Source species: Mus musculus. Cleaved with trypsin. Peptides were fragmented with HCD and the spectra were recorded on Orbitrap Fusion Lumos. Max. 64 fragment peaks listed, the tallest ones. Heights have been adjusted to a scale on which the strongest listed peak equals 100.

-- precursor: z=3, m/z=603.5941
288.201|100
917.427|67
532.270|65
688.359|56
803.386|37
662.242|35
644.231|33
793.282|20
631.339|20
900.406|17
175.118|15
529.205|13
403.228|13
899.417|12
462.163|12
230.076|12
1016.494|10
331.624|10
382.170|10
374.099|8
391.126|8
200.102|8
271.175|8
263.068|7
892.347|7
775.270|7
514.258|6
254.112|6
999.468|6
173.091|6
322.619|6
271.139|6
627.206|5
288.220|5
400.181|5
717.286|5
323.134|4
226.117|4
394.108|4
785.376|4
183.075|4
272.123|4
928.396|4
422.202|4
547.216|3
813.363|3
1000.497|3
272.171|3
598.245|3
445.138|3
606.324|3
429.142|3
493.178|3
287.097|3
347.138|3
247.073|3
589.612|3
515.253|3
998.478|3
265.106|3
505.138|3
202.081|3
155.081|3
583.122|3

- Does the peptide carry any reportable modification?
  Yes. Mods: oxidation on M5.

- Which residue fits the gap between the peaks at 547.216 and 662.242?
  The spacing comes out at 115.026. That corresponds to aspartate (D), residue mass 115.027.

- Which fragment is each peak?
    175.118 y1
  288.201 y2
  403.228 y3
  532.270 y4
  631.339 y5
  688.359 y6
  803.386 y7
  917.427 y8
  1016.494 y9
  272.123 b3
  400.181 b4
  547.216 b5
  662.242 b6
  793.282 b7
  892.347 b8
  271.175 y2-NH3
  514.258 y4-H2O
  785.376 y7-H2O
  899.417 y8-H2O
  900.406 y8-NH3
  998.478 y9-H2O
  999.468 y9-NH3
  183.075 b2-H2O
  254.112 b3-H2O
  382.170 b4-H2O
  529.205 b5-H2O
  598.245 b6-CH4SO
  644.231 b6-H2O
  775.270 b7-H2O
  173.091 a2
  200.102 int. AQ
  202.081 int. ND-CO
  230.076 int. ND
  247.073 int. DM
  263.068 int. M[Oxidation]D
  271.139 int. AAQ
  287.097 int. NDG
  347.138 int. AQM[Oxidation]
  391.126 int. QM[Oxidation]D
  394.108 int. M[Oxidation]DM
  462.163 int. AQM[Oxidation]D
  493.178 int. M[Oxidation]DMV

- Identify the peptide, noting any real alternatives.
  1) EAAQM[Oxidation]DMVNDGVEDLR, 0.99

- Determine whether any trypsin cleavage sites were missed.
  Missed sites: 0.